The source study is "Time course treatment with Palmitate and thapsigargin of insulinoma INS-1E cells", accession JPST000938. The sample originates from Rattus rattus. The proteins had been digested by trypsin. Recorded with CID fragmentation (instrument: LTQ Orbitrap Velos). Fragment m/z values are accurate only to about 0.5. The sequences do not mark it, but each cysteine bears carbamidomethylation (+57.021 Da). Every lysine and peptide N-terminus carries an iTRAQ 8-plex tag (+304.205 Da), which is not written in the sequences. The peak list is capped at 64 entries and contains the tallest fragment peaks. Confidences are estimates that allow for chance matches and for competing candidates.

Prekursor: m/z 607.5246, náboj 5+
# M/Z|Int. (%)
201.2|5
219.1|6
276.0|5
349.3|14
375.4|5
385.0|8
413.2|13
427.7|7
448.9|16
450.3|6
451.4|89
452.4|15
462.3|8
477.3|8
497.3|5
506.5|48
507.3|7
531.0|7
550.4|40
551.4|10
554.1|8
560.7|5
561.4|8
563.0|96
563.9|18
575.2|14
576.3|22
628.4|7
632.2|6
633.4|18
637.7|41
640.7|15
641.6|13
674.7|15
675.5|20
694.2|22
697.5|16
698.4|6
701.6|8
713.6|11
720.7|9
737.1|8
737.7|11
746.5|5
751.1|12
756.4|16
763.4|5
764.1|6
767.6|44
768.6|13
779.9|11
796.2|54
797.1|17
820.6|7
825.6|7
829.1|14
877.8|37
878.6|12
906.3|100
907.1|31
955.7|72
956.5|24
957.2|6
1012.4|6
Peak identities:
ion	m/z
y3++	349.3
y5++	413.2
y6++	448.9
y1	451.4
y1 iso1	452.4
b2	477.3
y7++	506.5
y2	550.4
y2 iso1	551.4
y8++	563.0
b3	576.3
b4	633.4
b9++	637.7
b10++	694.2
y3	697.5
y3 iso1	698.4
y11-H2O++	713.6
y17+++	720.7
b5	746.5
y12++	751.1
b11++	767.6
b12++	796.2
y5	825.6
b13++	877.8
b14++	906.3
b15++	955.7
Top candidate: N[Deamidated]GVGLEFNHLFGYGVLDAGAM[Oxidation]VK
ID confidence: near certain
Elemental formula: C124[13C]14H213N33[15N]2O39S | Theoretical neutral mass: 3032.5891 Da | Share of listed intensity explained: 68% | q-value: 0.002 | Protein: Neuroendocrine convertase 2 (Pcsk2, P28841) | Position in protein: 431-453 | Measured neutral mass: 3032.587 Da